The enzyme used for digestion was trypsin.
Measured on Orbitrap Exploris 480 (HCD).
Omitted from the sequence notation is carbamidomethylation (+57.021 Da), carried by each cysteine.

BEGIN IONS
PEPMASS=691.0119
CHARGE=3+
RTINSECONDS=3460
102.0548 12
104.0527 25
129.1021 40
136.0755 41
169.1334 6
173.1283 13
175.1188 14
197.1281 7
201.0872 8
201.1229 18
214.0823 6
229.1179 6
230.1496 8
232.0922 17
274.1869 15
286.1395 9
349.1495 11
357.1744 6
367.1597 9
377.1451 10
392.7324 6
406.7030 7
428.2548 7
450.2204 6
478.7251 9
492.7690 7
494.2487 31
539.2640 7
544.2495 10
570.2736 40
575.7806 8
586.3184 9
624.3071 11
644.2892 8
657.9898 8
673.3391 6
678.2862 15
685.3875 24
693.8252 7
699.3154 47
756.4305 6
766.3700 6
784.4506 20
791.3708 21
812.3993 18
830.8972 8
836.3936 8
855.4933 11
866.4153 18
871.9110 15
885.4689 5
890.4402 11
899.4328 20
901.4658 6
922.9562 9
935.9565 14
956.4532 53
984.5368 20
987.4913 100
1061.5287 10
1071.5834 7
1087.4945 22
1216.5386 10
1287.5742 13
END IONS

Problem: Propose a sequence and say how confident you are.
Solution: VTKADAVVAEMGSLEGSNHR - 99%

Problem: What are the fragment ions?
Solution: y1 (175.12) | y5 (570.27) | y6 (699.32) | y7 (812.40) | y7 2+ (406.70) | y8 (899.43) | y8 2+ (450.22) | y9 (956.45) | y9 2+ (478.73) | y10 (1087.49) | y10 2+ (544.25) | y11 (1216.54) | y12 (1287.57) | y12 2+ (644.29) | y13 2+ (693.83) | y16 2+ (836.39) | y17 2+ (871.91) | y18 2+ (935.96) | y18 3+ (624.31) | y19 3+ (657.99) | b2 (201.12) | b6 (586.32) | b7 (685.39) | b8 (784.45) | b8 2+ (392.73) | b9 (855.49) | b9 2+ (428.25) | b10 (984.54) | b10 2+ (492.77) | a2 (173.13) | int. AE (201.09) | int. TK (230.15) | int. DAV (286.14) | int. ADAV (357.17) | imm E (102.05) | imm M (104.05)
Probably mixed in: SGSYPVICEDVR (2+), giving b3 (232.09) | y2 (274.19) | y5 (678.29) | y6 (791.37) | y7 (890.44) | y8 (987.49)